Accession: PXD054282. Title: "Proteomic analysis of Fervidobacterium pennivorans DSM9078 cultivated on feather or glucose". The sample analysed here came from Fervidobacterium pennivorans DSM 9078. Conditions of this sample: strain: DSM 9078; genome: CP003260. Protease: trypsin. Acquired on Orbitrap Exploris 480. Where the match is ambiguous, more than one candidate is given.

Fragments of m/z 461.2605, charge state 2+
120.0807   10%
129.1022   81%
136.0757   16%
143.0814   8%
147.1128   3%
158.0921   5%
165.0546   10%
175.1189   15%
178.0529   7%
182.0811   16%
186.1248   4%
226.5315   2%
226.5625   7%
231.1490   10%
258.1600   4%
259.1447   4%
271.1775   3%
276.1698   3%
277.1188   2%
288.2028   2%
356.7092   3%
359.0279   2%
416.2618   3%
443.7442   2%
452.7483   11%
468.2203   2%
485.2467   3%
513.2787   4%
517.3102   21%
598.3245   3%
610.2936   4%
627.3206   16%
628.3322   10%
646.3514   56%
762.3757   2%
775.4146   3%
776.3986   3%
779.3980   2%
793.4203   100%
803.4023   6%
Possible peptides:
#1 KFETQLR (very strong, 99%)
Formula: C41H68N12O12; Bond coverage: 6 of 6; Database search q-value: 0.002; Precursor neutral mass: 920.506 Da; Residues whose order the peaks leave open: none
Ions assigned: [(120.0807, "F immonium"), (158.0921, "y1-NH3"), (175.1189, "y1"), (258.1600, "b2-H2O"), (259.1447, "b2-NH3"), (271.1775, "y2-NH3"), (276.1698, "b2"), (277.1188, "internal FE"), (288.2028, "y2"), (416.2618, "y3"), (452.7483, "precursor-NH3++"), (517.3102, "y4"), (646.3514, "y5"), (775.4146, "y6-H2O"), (776.3986, "y6-NH3"), (793.4203, "y6")]